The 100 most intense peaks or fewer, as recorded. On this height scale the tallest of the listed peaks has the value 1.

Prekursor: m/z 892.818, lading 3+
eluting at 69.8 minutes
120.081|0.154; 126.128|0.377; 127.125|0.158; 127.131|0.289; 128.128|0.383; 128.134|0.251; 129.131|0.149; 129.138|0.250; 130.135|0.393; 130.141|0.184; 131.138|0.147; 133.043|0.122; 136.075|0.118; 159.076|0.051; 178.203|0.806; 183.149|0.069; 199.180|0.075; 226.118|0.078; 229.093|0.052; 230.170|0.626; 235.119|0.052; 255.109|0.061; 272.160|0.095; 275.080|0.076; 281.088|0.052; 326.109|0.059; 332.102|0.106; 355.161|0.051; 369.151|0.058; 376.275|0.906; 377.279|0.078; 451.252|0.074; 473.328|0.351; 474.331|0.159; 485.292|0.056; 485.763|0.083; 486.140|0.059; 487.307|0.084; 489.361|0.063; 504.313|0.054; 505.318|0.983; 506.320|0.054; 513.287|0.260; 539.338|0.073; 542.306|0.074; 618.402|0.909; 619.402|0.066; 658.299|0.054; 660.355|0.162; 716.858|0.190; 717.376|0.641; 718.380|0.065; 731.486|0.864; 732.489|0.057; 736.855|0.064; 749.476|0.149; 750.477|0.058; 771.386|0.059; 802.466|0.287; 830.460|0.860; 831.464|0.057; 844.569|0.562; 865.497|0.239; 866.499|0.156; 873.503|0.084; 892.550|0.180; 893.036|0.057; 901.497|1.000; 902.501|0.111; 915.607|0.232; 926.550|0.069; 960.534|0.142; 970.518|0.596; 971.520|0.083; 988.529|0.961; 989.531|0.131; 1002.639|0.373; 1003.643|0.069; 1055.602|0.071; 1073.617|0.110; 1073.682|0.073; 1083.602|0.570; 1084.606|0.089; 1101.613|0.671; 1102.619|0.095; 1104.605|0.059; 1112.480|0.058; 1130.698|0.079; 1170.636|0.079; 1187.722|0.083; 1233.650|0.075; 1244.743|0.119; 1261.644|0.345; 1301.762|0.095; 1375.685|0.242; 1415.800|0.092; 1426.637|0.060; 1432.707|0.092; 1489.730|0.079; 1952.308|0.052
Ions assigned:
376.275 y1 +K(tmt)
505.318 y2 +E
618.402 y3 +I
731.486 y4 +L
844.569 y5 +L
915.607 y6 +A
1002.639 y7 +S
1073.682 y8 +A
1130.698 y9 +G
1187.722 y10 +G
1244.743 y11 +G
1301.762 y12 +G
1415.800 y13 +N
513.287 b3 +(tmt)-PGE
660.355 b4 +F
717.376 b5 +G
830.460 b6 +L
901.497 b7 +A
988.529 b8 +S
1101.613 b9 +I
1261.644 b10 +C(cam)
1375.685 b11 +N
1432.707 b12 +G
1489.730 b13 +G
487.307 y2-H2O
970.518 b8-H2O
1083.602 b9-H2O
485.292 a3
802.466 a6
873.503 a7
960.534 a8
1073.617 a9
1233.650 a10
159.076 int(AS)
229.093 int(NGG)
272.160 int(LAS)
275.080 int(C(cam)N)
332.102 int(C(cam)NG)
120.081 immonium F
133.043 immonium C(cam)
230.170 intact tag
126.128 reporter
127.125 reporter
127.131 reporter
128.128 reporter
128.134 reporter
129.131 reporter
129.138 reporter
130.135 reporter
130.141 reporter
131.138 reporter
377.279 y1 M+1
506.320 y2 M+1
619.402 y3 M+1
718.380 b5 M+1
732.489 y4 M+1
831.464 b6 M+1
902.501 b7 M+1
971.520 b8-H2O M+1
989.531 b8 M+1
1003.643 y7 M+1
1084.606 b9-H2O M+1
1102.619 b9 M+1
First choice: (tmt)-PGEFGLASIC(cam)NGGGGASALLIEK(tmt)
Reliability: 99%
Chemical formula: C112[13C]8H196N28[15N]2O36S
Calculated monoisotopic mass: 2675.4358 Da
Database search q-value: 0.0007
Protein: Acetyl-CoA acetyltransferase, mitochondrial (Acat1, Q8QZT1)
Order taken from the database: P1-E3

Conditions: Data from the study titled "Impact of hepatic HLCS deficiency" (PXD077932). The sample under study is from Mus musculus. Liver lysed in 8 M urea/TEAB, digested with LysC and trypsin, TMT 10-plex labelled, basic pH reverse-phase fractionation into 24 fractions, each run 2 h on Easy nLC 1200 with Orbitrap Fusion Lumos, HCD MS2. Recorded for this sample: run type: fraction series; material: liver; genotype: Hlcs floxed; time: 24 h fasted; tmt mix: eGFP-injected control and iCre-injected Hlcs liver knockout; fraction: 9. The digesting enzyme was trypsin. Which instrument and fragmentation? Orbitrap Fusion Lumos and HCD.